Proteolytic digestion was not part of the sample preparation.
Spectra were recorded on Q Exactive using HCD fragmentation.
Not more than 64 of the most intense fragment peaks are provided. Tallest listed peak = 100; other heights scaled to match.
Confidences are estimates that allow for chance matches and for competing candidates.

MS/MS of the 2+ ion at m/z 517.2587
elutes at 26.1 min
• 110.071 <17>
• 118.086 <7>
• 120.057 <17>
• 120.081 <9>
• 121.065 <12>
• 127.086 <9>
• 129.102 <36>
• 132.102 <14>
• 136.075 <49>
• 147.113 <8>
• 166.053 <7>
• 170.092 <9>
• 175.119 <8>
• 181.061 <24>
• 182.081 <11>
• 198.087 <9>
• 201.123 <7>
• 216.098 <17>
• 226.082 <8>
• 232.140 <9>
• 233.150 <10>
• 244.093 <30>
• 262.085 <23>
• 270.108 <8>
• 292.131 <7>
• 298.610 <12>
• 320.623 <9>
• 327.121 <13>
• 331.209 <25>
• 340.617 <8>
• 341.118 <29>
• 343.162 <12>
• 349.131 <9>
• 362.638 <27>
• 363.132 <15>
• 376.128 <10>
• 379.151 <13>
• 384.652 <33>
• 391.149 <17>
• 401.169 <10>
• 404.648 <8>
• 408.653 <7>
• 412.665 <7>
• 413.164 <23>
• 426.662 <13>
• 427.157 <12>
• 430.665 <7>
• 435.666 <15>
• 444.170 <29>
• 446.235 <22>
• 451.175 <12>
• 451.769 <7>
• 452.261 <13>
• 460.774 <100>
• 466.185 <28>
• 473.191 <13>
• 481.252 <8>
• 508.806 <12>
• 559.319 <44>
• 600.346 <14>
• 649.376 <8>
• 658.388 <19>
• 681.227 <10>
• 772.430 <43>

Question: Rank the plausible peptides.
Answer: NM[Oxidation]NVIDVGR (99%)

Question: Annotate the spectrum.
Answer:
  175.12 y1
  198.09 b2-CH4SO
  232.14 y2
  262.09 b2
  331.21 y3
  376.13 b3
  446.24 y4
  559.32 y5
  658.39 y6
  772.43 y7

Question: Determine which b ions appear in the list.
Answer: b2 and b3.

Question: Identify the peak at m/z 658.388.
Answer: m/z 658.388, ion y6, the last 6 residues (VIDVGR), charge 1+.

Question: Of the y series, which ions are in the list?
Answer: y1, y2, y3, y4, y5, y6 and y7.